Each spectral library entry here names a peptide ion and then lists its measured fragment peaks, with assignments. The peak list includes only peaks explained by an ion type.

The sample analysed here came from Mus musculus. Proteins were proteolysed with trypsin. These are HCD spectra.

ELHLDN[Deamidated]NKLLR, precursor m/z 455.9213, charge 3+
110.072; 83% "imm H"
175.119; 61% "y1"
215.139; 38% "a2"
223.155; 24% "int LH-CO"
251.150; 30% "int LH"
265.194; 13% "y4++"
288.203; 69% "y2"
313.702; 22% "y5-NH3++"
322.216; 40% "y5++"
362.182; 52% "b3-H2O"
375.213; 12% "y9+++"
380.193; 20% "b3"
401.287; 100% "y3"
437.244; 14% "y7++"
449.918; 10% "precursor-H2O+++"
481.204; 24% "int HLDN[Deamidated]"
485.272; 13% "y8-NH3++"
529.382; 21% "y4"
562.314; 18% "y9++"
590.293; 16% "b5-H2O"
643.424; 11% "y5"
705.321; 16% "b6-H2O"
873.479; 20% "y7"
986.565; 10% "y8"
Estimated confidence: confident

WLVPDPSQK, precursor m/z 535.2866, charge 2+
129.102; 17% "y1-H2O"
159.092; 27% "imm W"
213.087; 7% "int PD"
258.145; 7% "y2-NH3"
272.175; 93% "a2"
275.171; 6% "y2"
295.140; 7% "int PSQ-H2O"
300.170; 68% "b2"
313.150; 8% "int PSQ"
336.171; 7% "y6++"
441.245; 10% "y4-H2O"
459.256; 100% "y4"
671.336; 43% "y6"
770.404; 23% "y7"
Estimated confidence: confident

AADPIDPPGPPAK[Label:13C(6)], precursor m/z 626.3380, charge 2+
115.087; 11% "a2"
135.122; 16% "y1-H2O"
136.106; 3% "y1-NH3"
143.081; 14% "b2"
153.133; 6% "y1"
183.149; 31% "int PI-CO"
185.092; 7% "int DP-CO"
211.144; 10% "int PI"
213.087; 8% "int DP"
258.108; 11% "b3"
321.222; 3% "y3"
326.170; 36% "int DPI"
335.205; 4% "y7++"
355.160; 4% "b4"
418.275; 8% "y4"
441.197; 9% "int DPID"
475.296; 7% "y5"
497.786; 10% "y10++"
572.348; 13% "y6"
669.401; 100% "y7"
784.428; 14% "y8"
897.512; 4% "y9"
994.564; 6% "y10"
Estimated confidence: confident

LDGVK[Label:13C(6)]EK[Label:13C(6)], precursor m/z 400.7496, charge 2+
135.122; 100% "y1-H2O"
136.106; 15% "y1-NH3"
153.133; 18% "y1"
201.123; 33% "a2"
229.118; 24% "b2"
264.165; 12% "y2-H2O"
282.175; 13% "y2"
286.139; 6% "b3"
286.694; 15% "y5++"
344.207; 8% "y6++"
398.279; 6% "y3-H2O"
416.290; 28% "y3"
420.254; 16% "int GVK[Label:13C(6)]E"
515.357; 6% "y4"
572.380; 75% "y5"
669.395; 14% "y6-H2O"
687.407; 86% "y6"
Estimated confidence: confident

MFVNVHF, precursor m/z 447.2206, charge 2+
104.053; 66% "imm M"
110.072; 74% "imm H"
120.081; 64% "imm F"
214.118; 12% "int VN"
237.134; 12% "int VH"
251.121; 100% "a2"
279.116; 17% "b2"
285.134; 16% "y2-H2O"
303.145; 87% "y2"
351.177; 8% "int NVH"
361.186; 16% "int FVN"
402.213; 10% "y3"
450.245; 15% "int VNVH"
516.256; 16% "y4"
615.324; 32% "y5"
762.393; 13% "y6"
Estimated confidence: confident